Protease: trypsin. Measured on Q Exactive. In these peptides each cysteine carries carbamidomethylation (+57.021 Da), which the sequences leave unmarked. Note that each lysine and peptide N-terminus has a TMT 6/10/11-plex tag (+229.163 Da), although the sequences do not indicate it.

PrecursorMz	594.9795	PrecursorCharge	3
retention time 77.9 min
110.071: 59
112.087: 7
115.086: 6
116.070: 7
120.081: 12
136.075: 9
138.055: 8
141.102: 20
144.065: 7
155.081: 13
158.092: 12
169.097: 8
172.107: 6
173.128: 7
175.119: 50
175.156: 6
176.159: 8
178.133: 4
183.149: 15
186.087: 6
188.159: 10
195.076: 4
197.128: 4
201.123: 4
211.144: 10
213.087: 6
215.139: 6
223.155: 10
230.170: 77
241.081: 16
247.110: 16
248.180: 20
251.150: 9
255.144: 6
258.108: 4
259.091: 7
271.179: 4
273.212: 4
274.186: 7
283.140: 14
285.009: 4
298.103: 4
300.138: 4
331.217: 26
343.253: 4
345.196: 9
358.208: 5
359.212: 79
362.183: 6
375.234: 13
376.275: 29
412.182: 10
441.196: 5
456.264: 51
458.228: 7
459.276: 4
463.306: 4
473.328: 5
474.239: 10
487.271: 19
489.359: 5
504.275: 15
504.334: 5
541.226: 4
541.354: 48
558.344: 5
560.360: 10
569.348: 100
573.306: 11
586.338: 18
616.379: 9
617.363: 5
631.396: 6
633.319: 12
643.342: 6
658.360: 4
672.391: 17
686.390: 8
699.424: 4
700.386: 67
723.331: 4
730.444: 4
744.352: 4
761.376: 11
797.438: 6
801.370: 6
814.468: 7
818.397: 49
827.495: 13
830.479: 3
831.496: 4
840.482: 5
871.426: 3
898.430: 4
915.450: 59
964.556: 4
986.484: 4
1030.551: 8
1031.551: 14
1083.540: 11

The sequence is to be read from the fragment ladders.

Precursor neutral mass is 1781.917 Da (m/z 594.9795, charge state 3+).

Here is the y series, read from the C-terminus and starting from water plus a proton (19.018):
y1 175.119: +156.101 = R
y2 274.186: +99.067 = V
y3 375.234: +101.048 = T
y4 504.275: +129.041 = E
y5 633.319: +129.044 = E
y6 761.376: +128.057 = Q
y7 818.397: +57.021 = G
y8 915.450: +97.053 = P
y9 986.484: +71.034 = A
y10 1083.540: +97.056 = P
What is left from the last y ion to MH+: 699.38 = an open gap

b fragments, read from the N-terminus, starting with one proton (1.007):
b1 359.212: +358.205 = E with the terminal +229.16
b2 456.264: +97.052 = P
b3 569.348: +113.084 = L/I
b4 700.386: +131.038 = M
b5 797.438: +97.052 = P

The peptide assignment is EPIMPAPGQEETVR, for which the calculated mass is 1781.918 Da. Caveat: nothing in these steps tells L from I.

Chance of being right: 0.99
Assigned peaks: 112.087 (imm R-NH3), 141.102 (internal PA-CO), 155.081 (internal PG), 158.092 (y1-NH3), 169.097 (internal PA), 173.128 (internal TV-CO), 175.119 (y1), 183.149 (internal PI-CO), 186.087 (internal GQ), 201.123 (internal TV), 211.144 (internal PI), 230.170 (tag ion), 241.081 (internal EE-H2O), 258.108 (internal QE), 259.091 (internal EE), 274.186 (y2), 283.140 (internal PGQ), 300.138 (internal MPA), 331.217 (a1), 358.208 (y3-NH3), 359.212 (b1), 375.234 (y3), 412.182 (internal PGQE), 456.264 (b2), 458.228 (y8++), 504.275 (y4), 541.226 (internal PGQEE), 541.354 (a3), 569.348 (b3), 633.319 (y5), 672.391 (a4), 700.386 (b4), 744.352 (y6-NH3), 761.376 (y6), 797.438 (b5), 801.370 (y7-NH3), 818.397 (y7), 898.430 (y8-NH3), 915.450 (y8), 986.484 (y9), 1083.540 (y10)